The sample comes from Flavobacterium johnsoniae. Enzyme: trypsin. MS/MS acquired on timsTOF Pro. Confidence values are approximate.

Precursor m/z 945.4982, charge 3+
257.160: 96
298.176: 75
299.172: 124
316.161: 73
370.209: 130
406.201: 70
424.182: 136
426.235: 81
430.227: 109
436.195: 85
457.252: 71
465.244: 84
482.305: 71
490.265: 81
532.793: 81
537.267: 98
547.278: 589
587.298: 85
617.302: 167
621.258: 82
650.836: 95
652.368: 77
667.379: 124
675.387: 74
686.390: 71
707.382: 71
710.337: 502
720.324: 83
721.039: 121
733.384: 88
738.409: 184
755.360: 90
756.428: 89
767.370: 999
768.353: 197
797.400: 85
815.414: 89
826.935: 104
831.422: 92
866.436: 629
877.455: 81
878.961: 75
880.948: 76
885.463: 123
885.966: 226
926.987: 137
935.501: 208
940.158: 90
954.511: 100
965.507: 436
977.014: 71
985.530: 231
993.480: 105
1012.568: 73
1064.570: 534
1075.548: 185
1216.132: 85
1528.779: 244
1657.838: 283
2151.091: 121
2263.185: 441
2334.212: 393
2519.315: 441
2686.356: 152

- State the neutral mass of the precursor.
  2833.473 Da, i.e. (m/z − 1.00728) × 3.

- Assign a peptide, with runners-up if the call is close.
  TTINAALAEDATKLDEIVVVGYGSQQK
Estimated probability: 99%

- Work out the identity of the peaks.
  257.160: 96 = y(2)-H2O
298.176: 75 = b(3)-H2O
299.172: 124 = internal-INA
316.161: 73 = ?
370.209: 130 = internal-INAA
406.201: 70 = ?
424.182: 136 = ?
426.235: 81 = ?
430.227: 109 = b(4)
436.195: 85 = ?
457.252: 71 = ?
465.244: 84 = ?
482.305: 71 = ?
490.265: 81 = y(4)
532.793: 81 = y(10)²⁺
537.267: 98 = ?
547.278: 589 = y(5)
587.298: 85 = ?
617.302: 167 = ?
621.258: 82 = ?
650.836: 95 = b(13)²⁺
652.368: 77 = ?
667.379: 124 = b(7)-H2O
675.387: 74 = ?
686.390: 71 = ?
707.382: 71 = b(14)²⁺
710.337: 502 = y(6)
720.324: 83 = ?
721.039: 121 = ?
733.384: 88 = ?
738.409: 184 = b(8)-H2O
755.360: 90 = ?
756.428: 89 = b(8)
767.370: 999 = y(7)
768.353: 197 = ?
797.400: 85 = ?
815.414: 89 = ?
826.935: 104 = ?
831.422: 92 = ?
866.436: 629 = y(8)
877.455: 81 = b(17)-NH3²⁺
878.961: 75 = ?
880.948: 76 = ?
885.463: 123 = b(9)
885.966: 226 = b(17)²⁺
926.987: 137 = b(18)-NH3²⁺
935.501: 208 = b(18)²⁺
940.158: 90 = ?
954.511: 100 = ?
965.507: 436 = y(9)
977.014: 71 = ?
985.530: 231 = ?
993.480: 105 = ?
1012.568: 73 = ?
1064.570: 534 = y(10)
1075.548: 185 = y(20)²⁺
1216.132: 85 = ?
1528.779: 244 = b(15)
1657.838: 283 = b(16)
2151.091: 121 = ?
2263.185: 441 = y(21)
2334.212: 393 = y(22)
2519.315: 441 = y(24)
2686.356: 152 = ?

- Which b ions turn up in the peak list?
  b4, b8, b9, b13, b14, b15, b16, b17 and b18.